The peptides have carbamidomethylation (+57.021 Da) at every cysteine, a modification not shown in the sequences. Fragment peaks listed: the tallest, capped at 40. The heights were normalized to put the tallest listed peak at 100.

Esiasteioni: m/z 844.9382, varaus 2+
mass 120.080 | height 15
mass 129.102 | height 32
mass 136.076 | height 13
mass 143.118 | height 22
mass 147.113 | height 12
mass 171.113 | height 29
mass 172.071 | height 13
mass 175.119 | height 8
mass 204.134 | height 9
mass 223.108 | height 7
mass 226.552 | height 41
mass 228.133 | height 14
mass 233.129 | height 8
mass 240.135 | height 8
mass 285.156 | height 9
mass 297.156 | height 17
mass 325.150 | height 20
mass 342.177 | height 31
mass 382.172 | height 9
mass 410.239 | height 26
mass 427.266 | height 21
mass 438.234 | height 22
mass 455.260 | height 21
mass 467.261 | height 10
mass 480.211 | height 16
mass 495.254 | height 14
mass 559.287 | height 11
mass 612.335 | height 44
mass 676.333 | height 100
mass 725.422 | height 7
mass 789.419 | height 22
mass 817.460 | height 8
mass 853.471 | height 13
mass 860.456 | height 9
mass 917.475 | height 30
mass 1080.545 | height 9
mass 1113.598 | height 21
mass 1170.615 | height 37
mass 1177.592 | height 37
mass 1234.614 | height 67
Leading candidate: GLGNIGPYGALPVM(ox)EGK
Reliability: high
Close rivals: -
Mods: oxidation on M14
Theoretical neutral mass: 1687.8603 Da
Precursor mass error: +0.9 ppm
Explained intensity: 79%
Backbone bonds with an ion: 13 of 16
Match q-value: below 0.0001
Species: Fervidobacterium pennivorans
Cleavage: one end was not made by the enzyme
Order not shown by the fragments: G1-L2, P12-V13, M14-E15
Ion assignments:
676.333 → y6
1234.614 → y12
612.335 → y6-CH4SO
1177.592 → y11
1170.615 → y12-CH4SO
129.102 → y1-H2O
342.177 → b4
917.475 → y9
171.113 → b2
438.234 → b5-NH3
143.118 → a2
789.419 → y7
427.266 → a5
455.260 → b5
1113.598 → y11-CH4SO
325.150 → b4-NH3
480.211 → y4
495.254 → b6-NH3
228.133 → b3
136.076 → Imm-Y
172.071 → internal-GN
147.113 → y1
285.156 → internal-LGN
1080.545 → y10
204.134 → y2
860.456 → y8
725.422 → y7-CH4SO

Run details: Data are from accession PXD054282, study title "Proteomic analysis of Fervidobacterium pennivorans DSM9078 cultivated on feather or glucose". This sample is of Fervidobacterium pennivorans DSM 9078 origin. Conditions of this sample: strain: DSM 9078; genome: CP003260. The digesting enzyme was trypsin. Instrument of acquisition: Orbitrap Exploris 480.